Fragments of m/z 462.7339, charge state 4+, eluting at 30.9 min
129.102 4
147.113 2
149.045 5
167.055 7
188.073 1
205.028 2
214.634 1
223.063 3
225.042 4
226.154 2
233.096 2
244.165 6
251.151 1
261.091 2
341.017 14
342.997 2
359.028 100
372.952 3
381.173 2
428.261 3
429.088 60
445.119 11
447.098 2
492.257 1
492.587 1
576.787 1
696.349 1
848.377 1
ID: MELHGKPMEVEHSVPK
Chance of being right: 90%
Modifications: none; Elemental formula: C80H130N22O24S2; Precursor error: -0.3 ppm; Share of listed intensity explained: 9%; Backbone bonds with an ion: 6 of 15; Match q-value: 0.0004
Fragment annotation:
129.102 4 y(1)-18
147.113 2 y(1)
149.045 5 unassigned
167.055 7 unassigned
188.073 1 unassigned
205.028 2 unassigned
214.634 1 unassigned
223.063 3 unassigned
225.042 4 unassigned
226.154 2 y(2)-18
233.096 2 a(2)
244.165 6 y(2)
251.151 1 unassigned
261.091 2 b(2)
341.017 14 unassigned
342.997 2 unassigned
359.028 100 unassigned
372.952 3 unassigned
381.173 2 unassigned
428.261 3 unassigned
429.088 60 unassigned
445.119 11 unassigned
447.098 2 unassigned
492.257 1 y(13)^3
492.587 1 y(13)^3 13C
576.787 1 b(10)^2
696.349 1 b(6)
848.377 1 unassigned

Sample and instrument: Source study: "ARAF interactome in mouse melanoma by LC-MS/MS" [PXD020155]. The origin of the sample is Mus musculus. Conditions of this sample: strain: NRAS-mutated mouse melanoma cells; material: cultured melanoma cells; medium: HAM F-12 with 10% fetal bovine serum; extract: anti-ARAF immunoprecipitation, on-bead tryptic digest. The peptides come from proteins digested with trypsin. Precursors were fragmented using HCD; instrument: Q Exactive HF-X.